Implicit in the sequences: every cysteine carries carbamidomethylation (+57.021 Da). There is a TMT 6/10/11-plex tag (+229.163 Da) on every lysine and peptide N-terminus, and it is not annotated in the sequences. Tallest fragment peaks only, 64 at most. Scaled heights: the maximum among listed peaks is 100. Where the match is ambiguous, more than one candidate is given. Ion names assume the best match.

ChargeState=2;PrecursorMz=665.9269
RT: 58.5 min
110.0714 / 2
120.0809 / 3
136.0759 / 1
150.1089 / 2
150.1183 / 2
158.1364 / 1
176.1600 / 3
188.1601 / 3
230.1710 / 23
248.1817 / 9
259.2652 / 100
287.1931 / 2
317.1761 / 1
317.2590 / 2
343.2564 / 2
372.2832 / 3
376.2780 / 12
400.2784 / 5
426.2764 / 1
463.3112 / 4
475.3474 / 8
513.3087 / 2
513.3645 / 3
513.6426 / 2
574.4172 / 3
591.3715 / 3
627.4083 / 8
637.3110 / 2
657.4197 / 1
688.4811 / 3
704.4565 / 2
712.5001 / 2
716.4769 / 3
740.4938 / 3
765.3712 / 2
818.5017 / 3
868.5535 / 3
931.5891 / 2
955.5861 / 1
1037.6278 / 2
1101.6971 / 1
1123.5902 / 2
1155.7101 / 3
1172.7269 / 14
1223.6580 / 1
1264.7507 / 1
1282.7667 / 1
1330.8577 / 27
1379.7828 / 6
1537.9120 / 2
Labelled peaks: whole tag at 230.1710; b1 at 287.1931; a2 at 372.2832; y1 at 376.2780; b2 at 400.2784; y2 at 463.3112; b3 at 513.3645; y3 at 591.3715; b4 at 627.4083; parent-NH3 2+ at 657.4197; y4 at 704.4565; a5 at 712.5001; b5 at 740.4938; y5 at 818.5017; b6 at 868.5535; y6 at 931.5891; b7 at 955.5861; parent at 1330.8577
Possible peptides:
1. GLLNIQSK - 99%
Intensity explained: 36%; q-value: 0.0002; Protein: Transcriptional activator protein med (med, O32436); Location: 50-57; Protein's organism: Bacillus subtilis; Residues whose order the peaks leave open: none

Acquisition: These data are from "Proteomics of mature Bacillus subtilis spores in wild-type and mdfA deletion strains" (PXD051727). Source species: Bacillus subtilis PY79. Experimental condition: strain: PY79; material: mature spores; extract: high pH reversed-phase peptide fraction; fraction: 7. Enzyme used for proteolysis: trypsin. The mass spectrometer used for acquisition was Orbitrap Fusion.